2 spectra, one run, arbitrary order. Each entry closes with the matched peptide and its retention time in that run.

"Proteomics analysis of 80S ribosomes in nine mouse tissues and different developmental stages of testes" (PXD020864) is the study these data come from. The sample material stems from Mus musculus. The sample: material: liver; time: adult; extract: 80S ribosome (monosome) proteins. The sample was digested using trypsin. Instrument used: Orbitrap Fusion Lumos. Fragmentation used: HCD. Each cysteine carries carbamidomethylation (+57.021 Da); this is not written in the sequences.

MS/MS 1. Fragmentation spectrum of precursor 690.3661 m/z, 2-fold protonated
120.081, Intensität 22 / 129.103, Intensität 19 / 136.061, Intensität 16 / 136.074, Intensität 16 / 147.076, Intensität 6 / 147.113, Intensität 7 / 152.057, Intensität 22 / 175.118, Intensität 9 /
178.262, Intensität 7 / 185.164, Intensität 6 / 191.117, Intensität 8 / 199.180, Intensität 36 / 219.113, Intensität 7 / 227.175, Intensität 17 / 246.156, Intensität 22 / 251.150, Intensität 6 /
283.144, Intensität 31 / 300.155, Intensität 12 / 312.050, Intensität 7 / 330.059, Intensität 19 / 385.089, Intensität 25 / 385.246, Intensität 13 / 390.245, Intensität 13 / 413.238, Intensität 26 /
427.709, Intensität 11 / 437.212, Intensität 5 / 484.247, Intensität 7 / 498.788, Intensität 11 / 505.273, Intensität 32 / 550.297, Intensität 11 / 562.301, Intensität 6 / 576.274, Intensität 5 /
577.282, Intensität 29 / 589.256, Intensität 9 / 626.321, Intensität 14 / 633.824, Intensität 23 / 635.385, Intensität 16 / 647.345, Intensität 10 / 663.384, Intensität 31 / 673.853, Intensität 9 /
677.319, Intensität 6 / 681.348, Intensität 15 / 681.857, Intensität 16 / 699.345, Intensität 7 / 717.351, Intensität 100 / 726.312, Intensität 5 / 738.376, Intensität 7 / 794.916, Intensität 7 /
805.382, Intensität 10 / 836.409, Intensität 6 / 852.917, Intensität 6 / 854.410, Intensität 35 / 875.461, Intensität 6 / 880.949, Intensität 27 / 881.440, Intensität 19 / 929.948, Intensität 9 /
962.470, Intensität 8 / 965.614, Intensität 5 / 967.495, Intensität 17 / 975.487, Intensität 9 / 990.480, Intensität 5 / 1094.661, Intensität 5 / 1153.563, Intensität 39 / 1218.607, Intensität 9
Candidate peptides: {"IIGELHPDDRSK": 0.99}
Identified fragments: 717.351 (y6); 1153.563 (y10); 199.180 (a2); 854.410 (y7); 505.273 (y4); 663.384 (b6); 577.282 (y10++); 413.238 (b4); 633.824 (y11++); 129.103 (y1-H2O); 967.495 (y8); 227.175 (b2); 635.385 (a6); 681.857 (prec-NH3++); 385.246 (a4); 390.245 (y3); 300.155 (IGE internal); 427.709 (y7++); 147.113 (y1); 484.247 (y8++); 699.345 (y6-H2O); 251.150 (LH internal); 875.461 (b8); 437.212 (GELH internal); 990.480 (b9)
Retention time: 37.2 min

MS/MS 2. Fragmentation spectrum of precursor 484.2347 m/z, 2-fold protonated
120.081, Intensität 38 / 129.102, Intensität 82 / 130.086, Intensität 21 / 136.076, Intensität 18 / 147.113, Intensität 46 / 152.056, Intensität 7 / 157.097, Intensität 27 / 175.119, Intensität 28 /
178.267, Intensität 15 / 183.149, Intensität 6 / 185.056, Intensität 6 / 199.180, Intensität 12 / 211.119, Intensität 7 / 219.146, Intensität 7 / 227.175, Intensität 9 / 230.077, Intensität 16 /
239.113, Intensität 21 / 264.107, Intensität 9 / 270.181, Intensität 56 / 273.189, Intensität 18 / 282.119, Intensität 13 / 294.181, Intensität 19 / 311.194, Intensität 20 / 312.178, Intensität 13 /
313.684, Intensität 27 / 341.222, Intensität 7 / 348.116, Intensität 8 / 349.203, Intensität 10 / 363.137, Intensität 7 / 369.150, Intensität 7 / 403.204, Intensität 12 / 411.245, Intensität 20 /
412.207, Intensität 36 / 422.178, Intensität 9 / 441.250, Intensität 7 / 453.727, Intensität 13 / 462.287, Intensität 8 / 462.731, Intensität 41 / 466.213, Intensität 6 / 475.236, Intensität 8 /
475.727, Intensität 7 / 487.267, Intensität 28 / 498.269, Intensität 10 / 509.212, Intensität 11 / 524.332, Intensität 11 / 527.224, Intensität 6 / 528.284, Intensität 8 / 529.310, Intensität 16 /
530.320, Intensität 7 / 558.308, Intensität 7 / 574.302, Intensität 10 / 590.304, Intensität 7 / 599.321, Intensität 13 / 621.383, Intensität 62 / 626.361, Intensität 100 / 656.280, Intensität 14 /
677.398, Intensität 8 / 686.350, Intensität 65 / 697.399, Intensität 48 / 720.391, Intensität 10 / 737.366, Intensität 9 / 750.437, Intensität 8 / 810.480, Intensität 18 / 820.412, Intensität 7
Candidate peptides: {"(carb)-THSASFFK": 0.90}
Identified fragments: 129.102 (y1-H2O); 686.350 (y6); 147.113 (y1); 120.081 (immonium F); 412.207 (y7++); 130.086 (y1-NH3); 294.181 (y2); 656.280 (b6-H2O); 599.321 (y5); 282.119 (b2); 403.204 (y7-H2O++); 509.212 (b5-H2O); 264.107 (b2-H2O); 422.178 (b4-H2O); 475.236 (prec-H2O++); 528.284 (y4); 475.727 (prec-NH3++); 369.150 (b3); 441.250 (y3); 527.224 (b5)
Retention time: 34.4 min